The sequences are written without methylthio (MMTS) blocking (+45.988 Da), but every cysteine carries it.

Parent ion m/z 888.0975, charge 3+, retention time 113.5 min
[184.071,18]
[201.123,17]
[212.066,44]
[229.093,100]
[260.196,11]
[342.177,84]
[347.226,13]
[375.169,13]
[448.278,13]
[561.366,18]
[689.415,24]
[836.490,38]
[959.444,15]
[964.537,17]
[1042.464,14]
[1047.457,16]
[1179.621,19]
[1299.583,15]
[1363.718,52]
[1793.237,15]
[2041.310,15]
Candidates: {"NNLLDDKENQDPSSQQFGALTSIK": "strong, 90%"}
Mods: none
Molecular formula: C112H180N32O43
Theoretical neutral mass: 2661.2882 Da
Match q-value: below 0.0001
From protein: G2/mitotic-specific cyclin-2 (CLB2, P24869)
Protein positions: 94-117
Species: Saccharomyces cerevisiae
Labelled peaks: 260.196 y2, 347.226 y3, 448.278 y4, 561.366 y5, 689.415 y7, 836.490 y8, 964.537 y9, 1179.621 y11, 1363.718 y13, 229.093 b2, 342.177 b3, 1299.583 b11, 212.066 b2-NH3, 1042.464 b19-H2O²⁺, 201.123 SI internal

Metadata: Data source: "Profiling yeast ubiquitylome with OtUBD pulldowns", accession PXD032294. Organism of origin: Saccharomyces cerevisiae. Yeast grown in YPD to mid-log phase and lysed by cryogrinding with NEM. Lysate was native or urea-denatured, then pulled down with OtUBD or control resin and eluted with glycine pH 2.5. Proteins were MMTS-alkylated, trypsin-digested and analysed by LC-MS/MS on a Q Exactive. Experimental condition: material: whole cell lysate, affinity pulldown eluate; medium: YPD; time: mid-exponential phase. Enzyme used for proteolysis: trypsin. Acquisition instrument: Q Exactive.